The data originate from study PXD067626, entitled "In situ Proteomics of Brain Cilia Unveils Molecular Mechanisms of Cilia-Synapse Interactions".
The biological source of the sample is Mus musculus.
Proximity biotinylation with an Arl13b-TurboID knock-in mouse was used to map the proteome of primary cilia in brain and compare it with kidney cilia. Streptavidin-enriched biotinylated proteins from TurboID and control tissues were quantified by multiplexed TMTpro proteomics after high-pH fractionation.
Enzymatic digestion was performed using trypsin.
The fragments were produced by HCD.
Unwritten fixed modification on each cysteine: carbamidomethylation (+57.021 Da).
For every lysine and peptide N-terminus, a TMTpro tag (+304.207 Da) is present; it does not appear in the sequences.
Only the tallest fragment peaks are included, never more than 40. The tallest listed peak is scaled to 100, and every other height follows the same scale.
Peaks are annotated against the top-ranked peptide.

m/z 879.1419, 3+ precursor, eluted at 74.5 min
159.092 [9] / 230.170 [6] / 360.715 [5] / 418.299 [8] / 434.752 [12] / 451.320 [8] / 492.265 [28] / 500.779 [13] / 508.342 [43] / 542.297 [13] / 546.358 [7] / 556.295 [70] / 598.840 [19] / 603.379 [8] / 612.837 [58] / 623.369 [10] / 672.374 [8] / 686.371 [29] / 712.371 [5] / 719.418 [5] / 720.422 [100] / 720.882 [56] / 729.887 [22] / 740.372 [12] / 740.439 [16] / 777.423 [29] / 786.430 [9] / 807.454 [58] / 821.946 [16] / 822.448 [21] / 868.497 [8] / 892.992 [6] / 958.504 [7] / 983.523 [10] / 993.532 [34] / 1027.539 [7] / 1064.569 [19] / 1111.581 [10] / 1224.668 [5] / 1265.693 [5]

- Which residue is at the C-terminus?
  The residue is lysine (K).

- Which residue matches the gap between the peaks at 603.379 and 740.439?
  Gap: 137.060 | Match: histidine (H) | Residue mass: 137.059

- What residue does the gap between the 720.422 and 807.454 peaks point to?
  For a gap of 87.032, the match is serine (S), with residue mass 87.032.

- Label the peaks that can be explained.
  159.09 is immonium W, 360.72 is y4^2, 418.30 is b1, 434.75 is b5^2, 451.32 is y1, 492.27 is b6^2, 508.34 is y2, 546.36 is b2, 556.30 is b7^2, 603.38 is b3, 612.84 is b8^2, 623.37 is y3, 686.37 is b9^2, 720.42 is y4, 720.88 is b10-H2O^2, 729.89 is b10^2, 740.44 is b4, 777.42 is b11-H2O^2, 786.43 is b11^2, 807.45 is y5, 821.95 is b12^2, 822.45 is b12^2 isotope, 868.50 is b5, 958.50 is b14^2, 983.52 is b6, 993.53 is y6, 1064.57 is y7, 1111.58 is b7, 1224.67 is b8

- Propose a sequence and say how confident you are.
    LQGHQDQIFSLAWSPDGK (99%)

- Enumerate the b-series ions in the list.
  b1, b2, b3, b4, b5, b6, b7, b8, b9, b10, b11, b12 and b14.